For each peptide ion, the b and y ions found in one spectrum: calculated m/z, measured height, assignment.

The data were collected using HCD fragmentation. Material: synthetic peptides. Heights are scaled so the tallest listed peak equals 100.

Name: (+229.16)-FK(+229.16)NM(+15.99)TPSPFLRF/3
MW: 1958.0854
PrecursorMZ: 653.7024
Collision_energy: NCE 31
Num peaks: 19
166.086 8 y1
322.187 4 y2
340.200 4 y5²⁺
367.752 17 b2²⁺
377.239 9 b1
424.773 21 b3²⁺
432.242 6 y7²⁺
435.271 4 y3
498.291 30 b4²⁺
548.815 74 b5²⁺
582.340 4 y4
640.857 59 b7²⁺
679.393 20 y5
762.918 35 b9²⁺
766.425 7 y6
791.934 12 y11²⁺
819.460 13 b10²⁺
863.477 100 y7
964.525 11 y8

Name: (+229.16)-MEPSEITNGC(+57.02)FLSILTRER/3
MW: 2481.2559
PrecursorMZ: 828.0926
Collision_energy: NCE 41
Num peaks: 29
175.119 44 y1
281.159 2 y4²⁺
304.162 10 y2
361.211 40 b1
394.243 3 y6²⁺
437.759 4 y7²⁺
460.263 2 y3
490.253 86 b2
494.301 5 y8²⁺
561.310 5 y4
567.835 3 y9²⁺
587.306 7 b3
674.338 23 b4
676.361 5 y11²⁺
733.383 4 y12²⁺
783.906 4 y13²⁺
787.478 3 y6
803.381 100 b5
840.448 9 y14²⁺
874.510 10 y7
916.465 29 b6
948.486 3 y16²⁺
987.595 3 y8
997.012 15 y17²⁺
1017.512 7 b7
1131.555 2 b8
1134.663 2 y9
1188.577 4 b9
1348.607 3 b10

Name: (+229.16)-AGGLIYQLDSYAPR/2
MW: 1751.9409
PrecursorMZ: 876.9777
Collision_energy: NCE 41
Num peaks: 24
175.119 22 y1
272.172 31 y2
301.207 22 b1
343.209 13 y3
358.229 13 b2
415.250 43 b3
506.272 9 y4
528.334 72 b4
593.304 100 y5
641.418 69 b5
708.331 6 y6
804.482 23 b6
821.415 2 y7
932.540 16 b7
949.474 4 y8
1045.624 3 b8
1112.537 7 y9
1160.651 8 b9
1225.621 4 y10
1247.683 3 b10
1338.705 1 y11
1395.727 2 y12
1452.748 5 y13
1578.837 2 b13

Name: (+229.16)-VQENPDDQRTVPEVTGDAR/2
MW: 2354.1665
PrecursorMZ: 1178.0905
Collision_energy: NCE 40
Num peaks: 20
175.119 22 y1
246.156 100 y2
329.239 19 b1
361.183 3 y3
418.204 3 y4
457.297 15 b2
519.252 4 y5
586.340 20 b3
618.321 8 y6
664.849 19 y12²⁺
700.383 24 b4
722.363 3 y13²⁺
844.416 16 y8
885.424 5 y16²⁺
912.462 13 b6
943.484 5 y9
1027.489 23 b7
1044.532 8 y10
1055.516 3 b17²⁺
1311.649 5 b9